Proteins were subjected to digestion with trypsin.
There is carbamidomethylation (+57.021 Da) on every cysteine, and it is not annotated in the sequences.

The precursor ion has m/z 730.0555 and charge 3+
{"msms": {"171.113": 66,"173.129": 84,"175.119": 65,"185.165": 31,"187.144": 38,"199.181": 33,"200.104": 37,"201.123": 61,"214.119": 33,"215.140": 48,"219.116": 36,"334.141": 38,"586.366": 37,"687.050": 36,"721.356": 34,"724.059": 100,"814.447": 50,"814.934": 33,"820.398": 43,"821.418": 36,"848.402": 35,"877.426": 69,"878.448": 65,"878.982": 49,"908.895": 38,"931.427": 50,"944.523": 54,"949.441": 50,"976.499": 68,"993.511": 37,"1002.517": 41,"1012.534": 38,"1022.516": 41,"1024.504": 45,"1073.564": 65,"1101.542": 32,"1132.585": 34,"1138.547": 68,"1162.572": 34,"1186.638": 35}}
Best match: EGFVKNVEVIEDDKQGIIR 0.90
Elemental formula: C96H158N26O32
Calculated monoisotopic mass: 2187.1535 Da
Intensity explained: 28%
Bond coverage: 8 of 18
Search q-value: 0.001
Order not shown by the fragments: G2-F3, V4-K5, N6-V9, D12-K14, Q15-I18
Peaks accounted for: y1 at 175.12; b3 at 334.14; y5 at 586.37; y18^3 at 687.05; prec-H2O^3 at 724.06; y14^2 at 814.45; y8 at 944.52; b9 at 1002.52; y9 at 1073.56; y10 at 1186.64